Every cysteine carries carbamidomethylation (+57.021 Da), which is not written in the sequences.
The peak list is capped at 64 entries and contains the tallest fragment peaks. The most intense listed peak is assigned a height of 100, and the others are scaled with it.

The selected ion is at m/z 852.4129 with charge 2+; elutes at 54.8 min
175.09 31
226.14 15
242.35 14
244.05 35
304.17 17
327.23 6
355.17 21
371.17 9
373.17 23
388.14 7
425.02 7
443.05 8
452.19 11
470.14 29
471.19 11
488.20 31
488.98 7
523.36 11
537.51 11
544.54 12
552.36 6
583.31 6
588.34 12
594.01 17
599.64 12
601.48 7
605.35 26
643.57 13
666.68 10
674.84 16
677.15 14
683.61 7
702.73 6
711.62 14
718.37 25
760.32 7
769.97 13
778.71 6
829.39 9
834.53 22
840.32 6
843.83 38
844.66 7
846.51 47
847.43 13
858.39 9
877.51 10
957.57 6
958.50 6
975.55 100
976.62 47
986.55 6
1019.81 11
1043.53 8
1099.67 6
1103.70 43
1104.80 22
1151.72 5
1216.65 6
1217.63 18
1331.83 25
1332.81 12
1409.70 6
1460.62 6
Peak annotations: 975.55 y8, 976.62 y8 M+1, 846.51 y7, 1103.70 y9, 843.83 precursor-H2O²⁺, 244.05 b2, 488.20 b4, 175.09 y1, 470.14 b4-H2O, 605.35 y5, 718.37 y6, 1331.83 y11, 373.17 b3, 1104.80 y9 M+1, 355.17 b3-H2O, 304.17 y2, 226.14 b2-H2O, 847.43 y7 M+1, 1332.81 y11 M+1, 588.34 y5-NH3, 666.68 y11²⁺, 829.39 y7-NH3, 858.39 b7, 840.32 b7-H2O, 1099.67 b9, 1216.65 y10, 957.57 y8-H2O, 583.31 b5-H2O, 986.55 b8, 552.36 y9²⁺
Sequences that fit:
1) (fo)-SQEDLKEQLAMVER	likely, 70%
2) S(fo)QEDLKEQLAMVER	unlikely, 15%
The peaks do not settle the modification site.

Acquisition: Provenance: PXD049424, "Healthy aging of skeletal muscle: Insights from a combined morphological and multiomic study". Sampled organism(s): Homo sapiens. Conditions of this sample: material: skeletal muscle biopsy; clinical group: healthy (no neuromuscular disorder); extract: whole tissue protein lysate, tryptic digest. The protein sample was treated with trypsin for digestion. Acquisition details: instrument Orbitrap Fusion Lumos, fragmentation HCD. Fragments were measured at unit resolution, so match them within 0.5 m/z.